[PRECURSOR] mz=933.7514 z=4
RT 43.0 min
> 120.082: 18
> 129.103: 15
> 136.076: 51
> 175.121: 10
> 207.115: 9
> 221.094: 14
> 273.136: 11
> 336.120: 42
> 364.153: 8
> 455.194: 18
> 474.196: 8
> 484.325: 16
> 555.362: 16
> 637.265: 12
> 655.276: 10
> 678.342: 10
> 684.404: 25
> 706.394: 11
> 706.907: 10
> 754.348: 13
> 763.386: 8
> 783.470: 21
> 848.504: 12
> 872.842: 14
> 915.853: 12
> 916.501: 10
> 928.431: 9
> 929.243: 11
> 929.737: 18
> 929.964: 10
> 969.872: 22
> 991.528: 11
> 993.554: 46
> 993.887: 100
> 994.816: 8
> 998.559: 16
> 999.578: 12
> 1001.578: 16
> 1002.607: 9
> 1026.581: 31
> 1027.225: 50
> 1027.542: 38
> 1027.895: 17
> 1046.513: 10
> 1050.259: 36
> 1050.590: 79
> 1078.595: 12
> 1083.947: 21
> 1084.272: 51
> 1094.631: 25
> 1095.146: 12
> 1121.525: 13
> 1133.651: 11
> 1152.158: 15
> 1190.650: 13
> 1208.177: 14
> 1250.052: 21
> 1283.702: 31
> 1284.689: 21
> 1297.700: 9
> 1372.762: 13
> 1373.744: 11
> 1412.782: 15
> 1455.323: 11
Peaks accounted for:
y1	175.121
y4	484.325
y5	555.362
y6	684.404
y7	783.470
y9	998.559
y12	1283.702
y13++	706.394
y19++	1001.578
y23++	1208.177
y26++	1372.762
y27+++	969.872
y28+++	993.554
y29+++	1026.581
y30+++	1050.259
y31+++	1083.947
b2	221.094
b3	336.120
b6	655.276
b7	754.348
y10-NH3	1094.631
b6-H2O	637.265
b20-NH3++	1046.513
prec-H2O++++	929.243
int DFT	364.153
imm(F)	120.082
imm(Y)	136.076
y28+++ M+1	993.887
y30+++ M+1	1050.590
y31+++ M+1	1084.272
Potential peptides:
1. YGDFTAVAYESLLDGKGHLALVKGDLSQVEAPLVR	99%
Mods: none
Formula: C169H267N43O52
Monoisotopic mass: 3730.9570 Da
Error: +5.2 ppm
Backbone bonds with an ion: 18 of 34
From protein: Riboflavin biosynthesis protein RibBA (ribBA, A0A1M6KFX9)
Precursor neutral mass: 3730.976 Da
Order taken from the database: Y1-G2, E10-L12, L13-K16, G17-V22, G24-L26, S27-Q28, P32-V34

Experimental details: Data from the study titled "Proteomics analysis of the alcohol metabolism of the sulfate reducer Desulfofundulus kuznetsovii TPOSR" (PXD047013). Sampled organism(s): Desulfofundulus sp. TPOSR. The sample: strain: TPOSR (DSM 110707); genome: GCF_011393055.1; material: cells; treatment: lactate (20 mM) as electron donor; time: mid-exponential phase. Proteins were proteolysed with trypsin. How were the spectra acquired? On Orbitrap Exploris 480, using HCD.